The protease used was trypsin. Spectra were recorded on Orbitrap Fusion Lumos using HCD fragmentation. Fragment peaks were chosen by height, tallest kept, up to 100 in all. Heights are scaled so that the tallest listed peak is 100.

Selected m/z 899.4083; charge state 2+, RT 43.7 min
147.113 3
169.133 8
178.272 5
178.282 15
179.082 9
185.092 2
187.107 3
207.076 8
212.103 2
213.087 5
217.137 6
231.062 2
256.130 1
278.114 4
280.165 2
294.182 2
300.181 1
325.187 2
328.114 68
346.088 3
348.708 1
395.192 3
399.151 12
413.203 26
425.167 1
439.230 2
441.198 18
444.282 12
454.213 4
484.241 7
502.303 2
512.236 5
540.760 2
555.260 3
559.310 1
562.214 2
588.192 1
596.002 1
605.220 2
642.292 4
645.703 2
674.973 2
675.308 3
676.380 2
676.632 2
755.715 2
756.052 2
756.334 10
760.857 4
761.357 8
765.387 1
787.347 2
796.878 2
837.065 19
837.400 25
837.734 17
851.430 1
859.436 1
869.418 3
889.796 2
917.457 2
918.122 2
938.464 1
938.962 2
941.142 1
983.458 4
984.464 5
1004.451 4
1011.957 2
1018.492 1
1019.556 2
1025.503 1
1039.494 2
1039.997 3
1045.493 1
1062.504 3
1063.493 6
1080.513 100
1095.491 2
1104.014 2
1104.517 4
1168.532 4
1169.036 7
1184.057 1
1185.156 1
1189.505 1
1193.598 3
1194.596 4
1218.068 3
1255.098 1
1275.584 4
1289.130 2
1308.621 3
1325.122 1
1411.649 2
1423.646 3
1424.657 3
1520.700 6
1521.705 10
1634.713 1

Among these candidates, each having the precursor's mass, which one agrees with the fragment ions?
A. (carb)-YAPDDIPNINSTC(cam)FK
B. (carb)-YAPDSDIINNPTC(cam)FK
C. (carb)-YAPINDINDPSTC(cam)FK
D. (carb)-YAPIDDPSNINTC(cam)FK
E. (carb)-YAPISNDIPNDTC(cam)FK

Option A: (carb)-YAPDDIPNINSTC(cam)FK. Matched b and y ions by option: 18 for A, 10 for B, 10 for C, 12 for D and 10 for E.

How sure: 0.90
Peak identities: {"147.113": "y1", "179.082": "a1", "207.076": "b1", "278.114": "b2", "294.182": "y2", "325.187": "internal-IPN", "328.114": "internal-PDD", "399.151": "internal-APDD", "439.230": "internal-PNIN", "441.198": "internal-PDDI", "454.213": "y3", "540.760": "y9^2+", "555.260": "y4", "605.220": "b5", "642.292": "y5", "756.334": "y6", "760.857": "y13^2+", "869.418": "y7", "983.458": "y8", "984.464": "y8 M+1", "1062.504": "y9-H2O", "1063.493": "y9-NH3", "1080.513": "y9", "1193.598": "y10", "1194.596": "y10 M+1", "1308.621": "y11", "1423.646": "y12", "1424.657": "y12 M+1", "1520.700": "y13", "1521.705": "y13 M+1"}